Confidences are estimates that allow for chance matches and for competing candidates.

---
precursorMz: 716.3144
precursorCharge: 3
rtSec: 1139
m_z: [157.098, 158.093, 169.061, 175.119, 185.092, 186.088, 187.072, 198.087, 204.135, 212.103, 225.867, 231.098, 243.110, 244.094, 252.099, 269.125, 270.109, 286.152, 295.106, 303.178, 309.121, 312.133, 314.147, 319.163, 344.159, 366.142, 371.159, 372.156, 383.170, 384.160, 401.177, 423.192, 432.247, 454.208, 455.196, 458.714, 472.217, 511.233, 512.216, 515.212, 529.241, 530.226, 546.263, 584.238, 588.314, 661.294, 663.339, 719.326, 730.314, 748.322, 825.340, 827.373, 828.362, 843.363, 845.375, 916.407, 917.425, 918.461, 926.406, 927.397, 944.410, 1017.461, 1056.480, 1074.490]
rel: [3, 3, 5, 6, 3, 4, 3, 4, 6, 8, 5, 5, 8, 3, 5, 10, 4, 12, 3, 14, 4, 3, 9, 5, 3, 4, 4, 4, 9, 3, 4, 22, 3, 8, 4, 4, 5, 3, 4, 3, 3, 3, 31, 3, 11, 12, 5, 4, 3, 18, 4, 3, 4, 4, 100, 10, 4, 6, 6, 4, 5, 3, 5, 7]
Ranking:
  GGAGASAGADGATEGTAPSDGGEQR, secure, 99%
Share of listed intensity explained: 74%; Bond coverage: 17 of 24; Measured neutral mass: 2145.921 Da
Fragment annotation:
157.098	internal-PS-28
158.093	a3
175.119	y1
185.092	internal-PS
186.088	b3
187.072	internal-AD
231.098	internal-TE
243.110	b4
244.094	internal-GAD
286.152	y2-17
303.178	y2
314.147	b5
371.159	internal-APSD
372.156	internal-GGEQ
383.170	b6-18
401.177	b6
423.192	y8(2+)
454.208	b7-18
458.714	y9(2+)
472.217	b7
511.233	b8-18
529.241	b8
546.263	y5
661.294	y6
730.314	y7-18
748.322	y7
825.340	b12-18
827.373	y8-18
828.362	y8-17
843.363	b12
845.375	y8
916.407	y9
926.406	b13-18
944.410	b13
1017.461	y10
1056.480	y11-18
1074.490	y11

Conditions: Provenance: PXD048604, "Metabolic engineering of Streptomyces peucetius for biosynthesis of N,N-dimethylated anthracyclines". Species: Streptomyces peucetius subsp. caesius. Proteins were cut into peptides with trypsin. Spectra were acquired by HCD fragmentation; the instrument was Q Exactive HF.